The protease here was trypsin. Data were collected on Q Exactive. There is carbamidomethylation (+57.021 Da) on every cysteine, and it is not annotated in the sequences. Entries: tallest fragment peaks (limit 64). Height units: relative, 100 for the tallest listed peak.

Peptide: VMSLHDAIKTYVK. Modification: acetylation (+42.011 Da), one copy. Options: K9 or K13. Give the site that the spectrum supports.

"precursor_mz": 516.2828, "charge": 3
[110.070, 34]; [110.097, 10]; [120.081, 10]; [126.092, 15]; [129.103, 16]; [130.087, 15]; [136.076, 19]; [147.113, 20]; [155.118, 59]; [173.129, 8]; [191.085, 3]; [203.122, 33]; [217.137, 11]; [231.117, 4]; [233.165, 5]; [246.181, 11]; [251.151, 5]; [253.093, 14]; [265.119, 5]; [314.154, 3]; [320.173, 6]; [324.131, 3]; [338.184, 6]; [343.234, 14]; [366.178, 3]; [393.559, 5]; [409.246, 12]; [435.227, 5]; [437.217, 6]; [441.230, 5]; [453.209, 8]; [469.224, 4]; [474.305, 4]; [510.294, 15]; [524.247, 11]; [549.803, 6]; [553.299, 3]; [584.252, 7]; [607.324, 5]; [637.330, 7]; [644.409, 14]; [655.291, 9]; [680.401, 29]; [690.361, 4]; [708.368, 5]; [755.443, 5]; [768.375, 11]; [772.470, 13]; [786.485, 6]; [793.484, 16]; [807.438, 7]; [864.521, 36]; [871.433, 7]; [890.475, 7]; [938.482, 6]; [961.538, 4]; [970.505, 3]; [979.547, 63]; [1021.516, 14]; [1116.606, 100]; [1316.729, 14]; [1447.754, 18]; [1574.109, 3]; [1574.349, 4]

What is seen for y1 at 147.113, y3 at 409.246 and y4 at 510.294 fits K9 and does not fit K13. The modification resides on K9; written in full, VMSLHDAIK[Acetyl]TYVK.

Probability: 90%
Assigned peaks:
147.113 → y1
246.181 → y2
409.246 → y3
510.294 → y4
680.401 → y5
793.484 → y6
864.521 → y7
979.547 → y8
1116.606 → y9
1316.729 → y11
1447.754 → y12
231.117 → b2
129.103 → y1-18
130.087 → y1-17
961.538 → y8-18
549.803 → y9-18^2+
203.122 → a2
251.151 → int LH
253.093 → int HD
265.119 → int TY
320.173 → int SLH-18
324.131 → int HDA
338.184 → int SLH
366.178 → int LHD
435.227 → int K[Acetyl]TY
437.217 → int LHDA
453.209 → int SLHD
469.224 → int MSLH
110.070 → immonium H
126.092 → immonium K(ac)-17
136.076 → immonium Y